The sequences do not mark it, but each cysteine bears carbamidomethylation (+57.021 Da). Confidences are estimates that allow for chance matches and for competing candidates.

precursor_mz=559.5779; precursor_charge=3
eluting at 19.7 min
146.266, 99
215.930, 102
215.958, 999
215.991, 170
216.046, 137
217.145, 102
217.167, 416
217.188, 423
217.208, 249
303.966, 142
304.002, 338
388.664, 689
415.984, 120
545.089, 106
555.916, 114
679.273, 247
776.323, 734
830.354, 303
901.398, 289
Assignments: 388.664 y6(2+), 679.273 y5, 776.323 y6, 830.354 b9, 901.398 b10
Top candidate: KGDGEQTGGAPMEDRE (low)
Precursor neutral mass: 1675.712 Da

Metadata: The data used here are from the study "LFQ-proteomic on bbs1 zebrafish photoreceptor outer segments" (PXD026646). The sample derives from Danio rerio. Outer segments isolated from dissected retinae, sucrose gradient enrichment, iST kit digestion (trypsin), iRT spike-in; nanoLC C18 (M-Class) on Q Exactive HF-X, DDA top20 HCD, label-free quantification. Conditions of this sample: material: photoreceptor outer segments (retina); genotype: bbs1 knockout; time: adult, 5 months; extract: sucrose gradient enriched outer segments. Cleavage enzyme: trypsin. The technique used to fragment the peptides was HCD.